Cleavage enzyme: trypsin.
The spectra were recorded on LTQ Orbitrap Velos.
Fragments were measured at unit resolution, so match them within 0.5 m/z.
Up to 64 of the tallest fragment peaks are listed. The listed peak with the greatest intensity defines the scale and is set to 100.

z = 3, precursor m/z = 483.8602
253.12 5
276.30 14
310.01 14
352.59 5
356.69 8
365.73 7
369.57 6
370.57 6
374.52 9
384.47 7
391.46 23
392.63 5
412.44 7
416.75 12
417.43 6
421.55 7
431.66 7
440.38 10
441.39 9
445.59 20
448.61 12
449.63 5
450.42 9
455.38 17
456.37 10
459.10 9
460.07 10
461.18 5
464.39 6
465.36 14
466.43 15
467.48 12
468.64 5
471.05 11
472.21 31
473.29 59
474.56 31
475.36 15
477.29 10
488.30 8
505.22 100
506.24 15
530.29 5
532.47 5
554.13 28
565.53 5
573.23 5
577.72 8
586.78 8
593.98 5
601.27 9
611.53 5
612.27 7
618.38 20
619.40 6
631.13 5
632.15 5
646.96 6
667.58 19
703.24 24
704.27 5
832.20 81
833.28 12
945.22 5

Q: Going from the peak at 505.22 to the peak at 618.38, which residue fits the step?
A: Between the peaks lies a gap of 113.16, matching leucine or isoleucine (L/I), for which the residue mass is 113.08.

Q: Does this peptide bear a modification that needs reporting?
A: Yes, the peptide has methylthio (MMTS) blocking on C1 and methylthio (MMTS) blocking on C5.

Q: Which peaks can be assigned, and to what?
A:
276.30 → y2
391.46 → y3
505.22 → y4
618.38 → y5
310.01 → y5 2+
374.52 → y6 2+
448.61 → y7 2+
586.78 → y9 2+
554.13 → b4
703.24 → b5
832.20 → b6
416.75 → b6 2+
945.22 → b7
473.29 → b7 2+
530.29 → b8 2+
488.30 → y4-NH3
392.63 → y3 M+1
506.24 → y4 M+1
619.40 → y5 M+1
704.27 → b5 M+1
833.28 → b6 M+1

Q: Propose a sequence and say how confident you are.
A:
1. C(mmts)QYLC(mmts)ELNDTR, 0.99

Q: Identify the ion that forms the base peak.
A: For m/z 505.22, the assignment is y4: the last 4 residues (NDTR), charge 1+.

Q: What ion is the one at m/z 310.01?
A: The annotation at m/z 310.01 is y5 2+, which stands for the last 5 residues (LNDTR), charge 2+.

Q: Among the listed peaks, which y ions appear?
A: y2, y3, y4, y5, y6, y7 and y9.

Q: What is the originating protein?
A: Myosin heavy chain (BEMITA_LOCUS1370, A0A9P0A120), residues 1222 to 1232.